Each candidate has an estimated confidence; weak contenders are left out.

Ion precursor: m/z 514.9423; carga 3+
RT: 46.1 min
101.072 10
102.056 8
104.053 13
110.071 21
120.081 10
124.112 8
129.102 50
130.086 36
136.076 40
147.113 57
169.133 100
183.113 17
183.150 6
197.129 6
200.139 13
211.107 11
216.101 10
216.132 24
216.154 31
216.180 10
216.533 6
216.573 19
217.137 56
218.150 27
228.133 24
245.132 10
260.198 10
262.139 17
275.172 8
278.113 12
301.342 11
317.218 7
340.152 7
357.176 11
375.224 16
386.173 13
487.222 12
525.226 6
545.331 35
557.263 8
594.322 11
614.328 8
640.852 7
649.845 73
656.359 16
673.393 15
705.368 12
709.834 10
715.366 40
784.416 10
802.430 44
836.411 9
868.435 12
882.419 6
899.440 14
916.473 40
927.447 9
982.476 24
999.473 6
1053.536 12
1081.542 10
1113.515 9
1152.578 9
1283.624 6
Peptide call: LMASRQYVYNVAK 99%
Mods: none
Elemental formula: C69H111N19O19S
Precursor error: +1.7 ppm
Bond coverage: 8 of 12
Protein match: Isovaleryl-CoA dehydrogenase, mitochondrial (Ivd, Q9JHI5)
Location: 334-346
Taxon: Mus musculus
Neutral mass: 1541.805 Da
Annotation: y1+ +K 147.113 | y2+ +A 218.150 | y3+ +V 317.218 | y4++ +N 216.132 | y5+ +Y 594.322 | y10++ 614.328 | y11++ +A 649.845 | y12++ +M 715.366 | b2+ +LM 245.132 | y1-H2O+ 129.102 | y1-NH3+ 130.086 | y2-H2O+ 200.139 | a2+ 217.137 | Imm-Q 101.072 | Imm-M 104.053 | Imm-Y 136.076
Likely interfering peptide: LNEQGLLDK (2+), giving b2+ 228.133 | y2+ 262.139 | b3+ 357.176 | y3+ 375.224 | y5+ 545.331 | y7+ 802.430 | y8+ 916.473

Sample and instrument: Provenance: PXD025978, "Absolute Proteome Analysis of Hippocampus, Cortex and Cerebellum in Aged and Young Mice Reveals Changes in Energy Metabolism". This sample is of Mus musculus origin. Protease used: trypsin. Measured on Q Exactive HF (HCD).